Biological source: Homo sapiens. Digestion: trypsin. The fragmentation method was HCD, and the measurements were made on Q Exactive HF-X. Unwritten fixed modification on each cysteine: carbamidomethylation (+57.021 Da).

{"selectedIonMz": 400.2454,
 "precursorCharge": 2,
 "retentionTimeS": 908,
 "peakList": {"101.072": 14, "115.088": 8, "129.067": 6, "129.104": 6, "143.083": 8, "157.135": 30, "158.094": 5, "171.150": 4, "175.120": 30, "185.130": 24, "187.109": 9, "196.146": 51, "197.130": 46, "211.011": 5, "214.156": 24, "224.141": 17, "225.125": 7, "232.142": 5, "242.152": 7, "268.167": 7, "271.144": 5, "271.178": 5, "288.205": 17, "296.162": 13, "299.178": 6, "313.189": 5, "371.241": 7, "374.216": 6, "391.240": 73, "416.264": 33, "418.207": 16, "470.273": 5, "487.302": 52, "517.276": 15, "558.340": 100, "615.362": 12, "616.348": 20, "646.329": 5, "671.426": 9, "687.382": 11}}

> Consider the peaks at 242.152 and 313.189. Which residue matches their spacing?
Subtraction gives 71.037, which matches the residue mass of alanine (A) (71.037).

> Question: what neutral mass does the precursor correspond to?
In daltons, 798.476, from (m/z − 1.00728) × 2.

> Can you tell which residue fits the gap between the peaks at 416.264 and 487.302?
Subtraction gives 71.038, which matches the residue mass of alanine (A) (71.037).

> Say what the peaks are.
y1 +R 175.120 | y2 +L 288.205 | y3 +Q 416.264 | y4 +A 487.302 | y5 +A 558.340 | y6 +L 671.426 | b2 +QL 242.152 | b3 +A 313.189 | y1-NH3 158.094 | y2-NH3 271.178 | y4-NH3 470.273 | b2-H2O 224.141 | b2-NH3 225.125 | b3-NH3 296.162 | a1 101.072 | a2 214.156 | parent-H2O^2+ 391.240 | int(AA-CO) 115.088 | int(AA) 143.083 | int(LA-CO) 157.135 | int(LA) 185.130 | int(AAQ) 271.144

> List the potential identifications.
QLAAQLR (confidence 99%)

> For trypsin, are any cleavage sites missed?
None.